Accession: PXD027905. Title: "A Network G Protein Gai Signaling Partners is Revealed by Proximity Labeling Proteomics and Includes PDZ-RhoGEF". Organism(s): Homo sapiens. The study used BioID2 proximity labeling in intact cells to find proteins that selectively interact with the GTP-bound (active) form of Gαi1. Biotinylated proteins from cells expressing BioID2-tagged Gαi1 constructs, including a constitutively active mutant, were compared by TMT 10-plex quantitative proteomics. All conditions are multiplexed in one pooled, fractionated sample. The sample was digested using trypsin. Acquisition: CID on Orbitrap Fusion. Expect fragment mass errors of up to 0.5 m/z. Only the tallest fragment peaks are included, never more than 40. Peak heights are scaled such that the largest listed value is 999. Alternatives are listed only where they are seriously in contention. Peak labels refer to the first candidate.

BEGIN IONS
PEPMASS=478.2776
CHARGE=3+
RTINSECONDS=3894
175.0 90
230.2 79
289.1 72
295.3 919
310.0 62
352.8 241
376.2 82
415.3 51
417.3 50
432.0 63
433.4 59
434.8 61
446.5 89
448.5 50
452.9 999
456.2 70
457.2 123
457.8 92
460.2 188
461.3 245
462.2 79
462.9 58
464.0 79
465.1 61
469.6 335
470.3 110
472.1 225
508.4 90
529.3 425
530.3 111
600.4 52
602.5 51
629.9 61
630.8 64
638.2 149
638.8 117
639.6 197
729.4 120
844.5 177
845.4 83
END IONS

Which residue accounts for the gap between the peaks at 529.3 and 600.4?
Observed 71.1, residue mass 71.0, matched to alanine (A).

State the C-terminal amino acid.
Arginine, written R.

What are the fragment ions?
175.0  y1
295.3  y3++
352.8  y4++
417.3  y5++
452.9  y6++
529.3  b3
530.3  b3 isotope
600.4  b4
629.9  b8++
729.4  b5
844.5  b6
845.4  b6 isotope

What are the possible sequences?
(+229.16)-ALDAEDGK(+229.16)R
Assignment confidence: 95%
Lower-ranked matches: n/a

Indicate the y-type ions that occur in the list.
y1, y3, y4, y5 and y6.

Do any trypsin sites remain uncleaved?
1 missed: after K8.

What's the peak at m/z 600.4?
The ion observed at m/z 600.4 is b4. It represents the first 4 residues (ALDA), charge 1+.

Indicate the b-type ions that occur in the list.
b3, b4, b5, b6 and b8.